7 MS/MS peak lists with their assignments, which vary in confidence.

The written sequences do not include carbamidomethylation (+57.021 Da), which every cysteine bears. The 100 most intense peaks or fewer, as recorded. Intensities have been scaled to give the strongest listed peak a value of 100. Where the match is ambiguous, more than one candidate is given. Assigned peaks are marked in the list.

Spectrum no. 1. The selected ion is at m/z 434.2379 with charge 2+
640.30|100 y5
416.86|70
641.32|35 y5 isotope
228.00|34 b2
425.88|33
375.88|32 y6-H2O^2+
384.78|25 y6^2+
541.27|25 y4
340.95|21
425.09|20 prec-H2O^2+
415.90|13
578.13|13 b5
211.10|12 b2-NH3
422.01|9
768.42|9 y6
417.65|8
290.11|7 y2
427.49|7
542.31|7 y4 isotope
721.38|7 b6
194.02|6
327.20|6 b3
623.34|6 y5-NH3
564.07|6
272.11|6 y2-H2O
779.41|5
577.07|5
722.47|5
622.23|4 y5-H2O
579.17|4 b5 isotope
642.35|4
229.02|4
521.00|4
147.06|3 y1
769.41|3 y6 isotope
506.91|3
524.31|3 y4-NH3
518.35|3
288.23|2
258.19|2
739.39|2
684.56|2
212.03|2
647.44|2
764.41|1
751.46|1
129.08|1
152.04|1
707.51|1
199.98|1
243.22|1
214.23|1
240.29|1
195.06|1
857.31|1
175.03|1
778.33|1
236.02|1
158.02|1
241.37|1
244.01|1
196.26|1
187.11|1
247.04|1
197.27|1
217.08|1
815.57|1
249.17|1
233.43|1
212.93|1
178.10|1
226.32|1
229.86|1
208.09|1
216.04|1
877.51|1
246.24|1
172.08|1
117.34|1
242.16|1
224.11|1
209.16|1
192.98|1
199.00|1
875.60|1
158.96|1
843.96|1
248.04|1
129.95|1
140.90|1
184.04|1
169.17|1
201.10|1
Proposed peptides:
* VQVNHE(+14.02)K (confidence 0.90)
PTMs: methylation on E6 | Chemical formula: C37H62N12O12 | Error: +0.3 ppm | Cleavages seen: 5 of 6 | Species: Homo sapiens | Neutral mass: 866.461 Da | Stretches of unproven order: N4-H5

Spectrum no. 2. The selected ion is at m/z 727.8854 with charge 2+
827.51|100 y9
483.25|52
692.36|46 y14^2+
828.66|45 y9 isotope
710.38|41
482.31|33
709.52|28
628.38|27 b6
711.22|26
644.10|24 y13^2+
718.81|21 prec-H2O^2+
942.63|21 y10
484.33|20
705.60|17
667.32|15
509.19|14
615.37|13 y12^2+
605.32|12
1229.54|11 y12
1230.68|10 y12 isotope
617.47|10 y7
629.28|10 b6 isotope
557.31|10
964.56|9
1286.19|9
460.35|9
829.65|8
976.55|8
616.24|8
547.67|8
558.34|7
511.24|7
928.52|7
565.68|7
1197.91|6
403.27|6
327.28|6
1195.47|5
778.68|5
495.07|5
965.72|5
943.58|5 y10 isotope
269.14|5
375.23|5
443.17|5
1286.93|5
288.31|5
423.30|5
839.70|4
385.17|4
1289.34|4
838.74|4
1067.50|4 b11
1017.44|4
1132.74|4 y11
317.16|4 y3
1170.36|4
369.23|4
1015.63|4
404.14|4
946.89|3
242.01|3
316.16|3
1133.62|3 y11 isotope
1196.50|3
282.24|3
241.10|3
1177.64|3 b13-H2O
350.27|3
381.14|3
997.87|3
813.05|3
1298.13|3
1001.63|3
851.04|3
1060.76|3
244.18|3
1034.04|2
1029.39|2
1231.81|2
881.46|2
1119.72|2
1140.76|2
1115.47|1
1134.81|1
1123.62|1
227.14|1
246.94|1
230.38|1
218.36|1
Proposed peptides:
* APGPW(+3.99)DPLASAAGLK (confidence 0.85)
PTMs: oxidation to kynurenine on W5 | Chemical formula: C66H103N17O20 | Error: -0.2 ppm | Cleavages seen: 9 of 14 | Species: Homo sapiens | Neutral mass: 1453.756 Da | Stretches of unproven order: P7-L8, A9-A11, G13-K15

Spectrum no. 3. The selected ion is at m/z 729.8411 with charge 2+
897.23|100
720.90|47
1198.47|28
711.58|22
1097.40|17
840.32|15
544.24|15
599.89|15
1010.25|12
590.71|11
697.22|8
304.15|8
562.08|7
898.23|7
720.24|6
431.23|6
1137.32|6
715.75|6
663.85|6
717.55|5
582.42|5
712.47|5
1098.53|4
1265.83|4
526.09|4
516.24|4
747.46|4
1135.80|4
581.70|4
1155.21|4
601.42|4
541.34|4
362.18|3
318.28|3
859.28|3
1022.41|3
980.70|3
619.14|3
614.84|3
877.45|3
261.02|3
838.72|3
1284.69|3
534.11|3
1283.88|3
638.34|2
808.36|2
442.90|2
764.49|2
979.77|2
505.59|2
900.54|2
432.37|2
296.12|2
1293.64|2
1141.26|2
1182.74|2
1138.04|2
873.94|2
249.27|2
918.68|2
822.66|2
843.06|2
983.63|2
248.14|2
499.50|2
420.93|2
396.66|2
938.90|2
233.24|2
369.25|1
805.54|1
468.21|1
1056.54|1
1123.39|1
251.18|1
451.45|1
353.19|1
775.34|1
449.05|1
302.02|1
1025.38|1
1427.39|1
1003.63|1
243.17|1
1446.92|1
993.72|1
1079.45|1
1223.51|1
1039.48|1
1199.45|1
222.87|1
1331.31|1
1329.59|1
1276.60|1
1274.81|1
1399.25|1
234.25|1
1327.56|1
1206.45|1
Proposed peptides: no peptide assigned
Neutral mass: 1457.668 Da

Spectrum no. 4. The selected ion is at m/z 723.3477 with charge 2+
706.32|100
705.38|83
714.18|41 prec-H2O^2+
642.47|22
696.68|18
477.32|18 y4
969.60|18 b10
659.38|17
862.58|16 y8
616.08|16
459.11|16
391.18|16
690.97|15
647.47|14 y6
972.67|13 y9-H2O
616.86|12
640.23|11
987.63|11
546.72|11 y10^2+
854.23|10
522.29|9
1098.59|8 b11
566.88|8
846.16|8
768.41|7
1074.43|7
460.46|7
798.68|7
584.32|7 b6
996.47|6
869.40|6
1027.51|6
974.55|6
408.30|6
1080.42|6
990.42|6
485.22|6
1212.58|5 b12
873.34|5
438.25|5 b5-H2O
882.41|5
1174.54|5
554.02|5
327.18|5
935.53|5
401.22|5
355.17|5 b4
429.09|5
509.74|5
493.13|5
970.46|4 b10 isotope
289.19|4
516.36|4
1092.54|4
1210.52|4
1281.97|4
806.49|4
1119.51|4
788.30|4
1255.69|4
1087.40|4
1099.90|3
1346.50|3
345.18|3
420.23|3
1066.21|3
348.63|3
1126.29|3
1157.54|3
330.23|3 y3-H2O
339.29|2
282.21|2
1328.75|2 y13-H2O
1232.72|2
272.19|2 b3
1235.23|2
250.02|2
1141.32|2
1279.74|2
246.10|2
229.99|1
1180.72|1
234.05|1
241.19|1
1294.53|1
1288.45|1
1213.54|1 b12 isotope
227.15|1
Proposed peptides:
* VDGT(-18.01)TQQSGIENSK (confidence 0.65)
* VDGTT(-18.01)QQSGIENSK (confidence 0.20)
Neutral mass: 1444.681 Da

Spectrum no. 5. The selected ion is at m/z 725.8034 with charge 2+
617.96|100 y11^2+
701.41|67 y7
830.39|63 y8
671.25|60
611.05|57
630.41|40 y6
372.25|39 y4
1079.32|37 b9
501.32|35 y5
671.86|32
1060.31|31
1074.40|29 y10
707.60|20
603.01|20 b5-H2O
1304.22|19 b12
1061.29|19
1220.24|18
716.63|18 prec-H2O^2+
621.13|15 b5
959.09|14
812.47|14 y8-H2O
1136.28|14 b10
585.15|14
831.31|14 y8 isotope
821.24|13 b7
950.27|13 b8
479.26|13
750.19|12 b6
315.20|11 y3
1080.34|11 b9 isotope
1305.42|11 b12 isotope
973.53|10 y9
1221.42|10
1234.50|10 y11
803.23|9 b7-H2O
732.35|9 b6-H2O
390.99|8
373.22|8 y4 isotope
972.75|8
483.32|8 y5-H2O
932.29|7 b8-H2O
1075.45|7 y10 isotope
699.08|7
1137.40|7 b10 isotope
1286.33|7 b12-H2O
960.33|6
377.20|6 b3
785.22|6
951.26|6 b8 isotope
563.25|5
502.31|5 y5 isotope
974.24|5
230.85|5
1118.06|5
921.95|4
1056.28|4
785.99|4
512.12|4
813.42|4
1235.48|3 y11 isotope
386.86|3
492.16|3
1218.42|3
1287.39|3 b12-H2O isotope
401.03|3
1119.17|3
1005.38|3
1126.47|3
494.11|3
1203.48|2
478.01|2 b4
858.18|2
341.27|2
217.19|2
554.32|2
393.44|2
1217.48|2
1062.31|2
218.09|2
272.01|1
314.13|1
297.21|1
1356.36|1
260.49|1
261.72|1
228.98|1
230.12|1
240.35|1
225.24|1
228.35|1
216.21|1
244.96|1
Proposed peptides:
* SECTE(+14.02)EAEEGPAK (confidence 0.45)
* SE(+14.02)CTEEAEEGPAK (confidence 0.40)
Species: Homo sapiens | Neutral mass: 1449.592 Da

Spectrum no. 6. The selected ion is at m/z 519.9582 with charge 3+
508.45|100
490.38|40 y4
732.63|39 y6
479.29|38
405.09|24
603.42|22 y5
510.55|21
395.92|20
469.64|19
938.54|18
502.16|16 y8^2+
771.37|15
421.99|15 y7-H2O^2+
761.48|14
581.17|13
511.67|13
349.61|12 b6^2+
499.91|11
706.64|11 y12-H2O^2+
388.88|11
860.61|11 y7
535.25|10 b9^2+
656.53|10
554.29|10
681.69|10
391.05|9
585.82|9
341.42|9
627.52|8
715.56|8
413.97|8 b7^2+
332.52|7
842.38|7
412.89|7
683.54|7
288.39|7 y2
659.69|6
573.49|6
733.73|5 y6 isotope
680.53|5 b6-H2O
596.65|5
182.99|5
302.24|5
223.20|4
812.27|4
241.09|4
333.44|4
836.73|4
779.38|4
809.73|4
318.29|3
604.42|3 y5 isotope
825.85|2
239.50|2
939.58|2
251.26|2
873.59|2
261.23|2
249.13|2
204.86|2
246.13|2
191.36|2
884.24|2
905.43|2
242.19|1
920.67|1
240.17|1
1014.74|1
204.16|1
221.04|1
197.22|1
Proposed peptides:
* QKAQVE(+14.02)QELTTLR (confidence 0.85)
PTMs: methylation on E6 | Chemical formula: C66H116N20O23 | Error: +0.4 ppm | Cleavages seen: 6 of 12 | Species: Homo sapiens | Neutral mass: 1556.853 Da | Stretches of unproven order: Q1-V5, L12-R13

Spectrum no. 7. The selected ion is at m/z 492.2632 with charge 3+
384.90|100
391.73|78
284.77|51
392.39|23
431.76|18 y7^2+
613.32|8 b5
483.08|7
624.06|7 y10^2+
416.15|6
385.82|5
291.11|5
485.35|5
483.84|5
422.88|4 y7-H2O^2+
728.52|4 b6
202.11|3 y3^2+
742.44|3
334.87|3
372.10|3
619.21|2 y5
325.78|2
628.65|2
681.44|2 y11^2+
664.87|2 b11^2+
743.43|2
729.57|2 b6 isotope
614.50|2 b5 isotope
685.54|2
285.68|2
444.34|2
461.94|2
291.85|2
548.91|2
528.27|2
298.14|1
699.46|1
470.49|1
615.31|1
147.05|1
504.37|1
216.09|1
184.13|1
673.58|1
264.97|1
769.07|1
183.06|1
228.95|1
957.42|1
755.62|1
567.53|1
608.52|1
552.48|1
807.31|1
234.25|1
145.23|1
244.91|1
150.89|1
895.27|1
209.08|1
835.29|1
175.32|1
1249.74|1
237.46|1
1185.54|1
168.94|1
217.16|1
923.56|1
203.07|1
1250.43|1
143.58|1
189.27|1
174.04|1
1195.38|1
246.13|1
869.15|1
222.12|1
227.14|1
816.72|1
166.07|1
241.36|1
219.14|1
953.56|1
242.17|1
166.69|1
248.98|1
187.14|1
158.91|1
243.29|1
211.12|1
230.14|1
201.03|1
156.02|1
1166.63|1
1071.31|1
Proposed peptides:
* LDLRDDKDTIE(+14.02)K (confidence 0.85)
PTMs: methylation on E11 | Chemical formula: C62H107N17O24 | Error: +0.2 ppm | Cleavages seen: 7 of 11 | Neutral mass: 1473.768 Da | Stretches of unproven order: L3-D5, D8-T9, I10-E11

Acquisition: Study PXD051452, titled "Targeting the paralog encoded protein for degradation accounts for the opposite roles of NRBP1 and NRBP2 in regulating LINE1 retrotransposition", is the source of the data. The sample was obtained from Homo sapiens. CHAPS lysis, anti-NRBP1/2 or IgG immunoprecipitation on Protein G Dynabeads, 4–12% Bis-Tris gel, in-gel trypsin digestion; nanoLC C18 on LTQ Orbitrap XL (TOP5) or Orbitrap Elite (TOP25), data-dependent acquisition. Protein cleavage by trypsin. Fragment masses are of low resolution, good to about 0.5 m/z.